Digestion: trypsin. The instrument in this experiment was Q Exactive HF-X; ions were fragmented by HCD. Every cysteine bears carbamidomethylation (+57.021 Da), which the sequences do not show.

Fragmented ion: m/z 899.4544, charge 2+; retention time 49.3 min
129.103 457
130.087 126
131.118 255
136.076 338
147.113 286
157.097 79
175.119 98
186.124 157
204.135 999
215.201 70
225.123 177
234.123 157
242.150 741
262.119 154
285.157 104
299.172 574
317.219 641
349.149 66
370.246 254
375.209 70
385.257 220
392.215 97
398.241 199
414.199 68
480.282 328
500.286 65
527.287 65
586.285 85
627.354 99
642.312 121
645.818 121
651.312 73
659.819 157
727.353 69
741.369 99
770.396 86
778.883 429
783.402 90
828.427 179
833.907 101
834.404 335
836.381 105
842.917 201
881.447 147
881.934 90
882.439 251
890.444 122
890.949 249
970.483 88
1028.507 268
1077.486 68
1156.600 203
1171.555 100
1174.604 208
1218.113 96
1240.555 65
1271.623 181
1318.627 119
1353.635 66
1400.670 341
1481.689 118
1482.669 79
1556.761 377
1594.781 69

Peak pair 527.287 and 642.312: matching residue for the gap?
Observed difference: 115.025. Matching residue: aspartate (D). Residue mass: 115.027.

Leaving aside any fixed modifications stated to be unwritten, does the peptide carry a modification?
The answer is no.

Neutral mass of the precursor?
1796.894 Da, obtained as 2 × (m/z − 1.00728).

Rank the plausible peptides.
IQGVEDKEASNFYLGK
Estimated probability: 99%
Other possibilities: nothing close

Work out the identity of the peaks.
- y1-H2O+, 129.10
- y1-NH3+, 130.09
- immonium Y, 136.08
- y1+, 147.11
- internal GV, 157.10
- y2-H2O+, 186.12
- y2+, 204.14
- b2-NH3+, 225.12
- internal NF-CO, 234.12
- b2+, 242.15
- internal NF, 262.12
- internal QGV, 285.16
- b3+, 299.17
- y3+, 317.22
- internal SNF, 349.15
- a4+, 370.25
- b4+, 398.24
- internal QGVE, 414.20
- y4+, 480.28
- b5+, 527.29
- b11++, 586.29
- y5+, 627.35
- b6+, 642.31
- b12-NH3++, 651.31
- b12++, 659.82
- y13-H2O++, 741.37
- y14++, 778.88
- y7+, 828.43
- y15-H2O++, 833.91
- y15-NH3++, 834.40
- y15++, 842.92
- y8-NH3+, 882.44
- parent-H2O++, 890.44
- parent-NH3++, 890.95
- b9+, 970.48
- y9+, 1028.51
- y10+, 1156.60
- b11+, 1171.56
- y11+, 1271.62
- b12+, 1318.63
- y12+, 1400.67
- b13+, 1481.69
- y14+, 1556.76
- b14+, 1594.78

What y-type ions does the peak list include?
y1, y2, y3, y4, y5, y7, y9, y10, y11, y12, y14 and y15.